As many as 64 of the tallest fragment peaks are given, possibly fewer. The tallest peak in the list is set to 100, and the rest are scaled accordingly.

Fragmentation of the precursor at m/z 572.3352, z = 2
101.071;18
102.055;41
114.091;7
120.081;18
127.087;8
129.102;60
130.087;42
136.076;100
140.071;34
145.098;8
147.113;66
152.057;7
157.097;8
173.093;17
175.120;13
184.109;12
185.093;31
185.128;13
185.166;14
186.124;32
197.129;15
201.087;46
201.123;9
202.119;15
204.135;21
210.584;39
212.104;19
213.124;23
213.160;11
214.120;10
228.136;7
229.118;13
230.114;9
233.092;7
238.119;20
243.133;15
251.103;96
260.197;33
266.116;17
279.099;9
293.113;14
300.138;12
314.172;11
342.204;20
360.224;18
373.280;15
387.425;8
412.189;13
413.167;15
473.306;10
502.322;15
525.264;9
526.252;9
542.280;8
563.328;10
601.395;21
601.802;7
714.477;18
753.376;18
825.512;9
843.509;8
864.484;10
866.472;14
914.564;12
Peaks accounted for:
- y1, 147.11
- y2, 260.20
- y3, 373.28
- y4, 502.32
- y5, 601.40
- y6, 714.48
- y7, 843.51
- y8, 914.56
- b2, 230.11
- y1-18, 129.10
- y1-17, 130.09
- y7-18, 825.51
- b2-18, 212.10
- b4-18, 412.19
- b4-17, 413.17
- b5-18, 525.26
- b5-17, 526.25
- b7-18, 753.38
- b8-18, 866.47
- a1, 101.07
- a2, 202.12
- precursor-18^2, 563.33
- AEL internal, 314.17
- ELV internal, 342.20
- immonium E, 102.06
Top candidate: QTAELVELLK
Conf.: 0.99
Explained intensity: 40% | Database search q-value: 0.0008 | From protein: Aconitate hydratase B (acnB, Q0K3Q9) | Taxon: Cupriavidus necator | Observed mass: 1142.656 Da | Stretches of unproven order: Q1-T2

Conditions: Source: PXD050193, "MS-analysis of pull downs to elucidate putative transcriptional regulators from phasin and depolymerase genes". The specimen is from Cupriavidus necator H16. Recorded for this sample: strain: Re2058/pCB113 (derived from H16); material: promoter pull-down eluate from crude protein extract; medium: mineral salts medium with canola oil and urea; treatment: promoter DNA pull-down. The protease here was trypsin. Mass spectrometer: Q Exactive HF. Processing: isotope clusters collapsed and converted to charge 1; other peaks left as measured.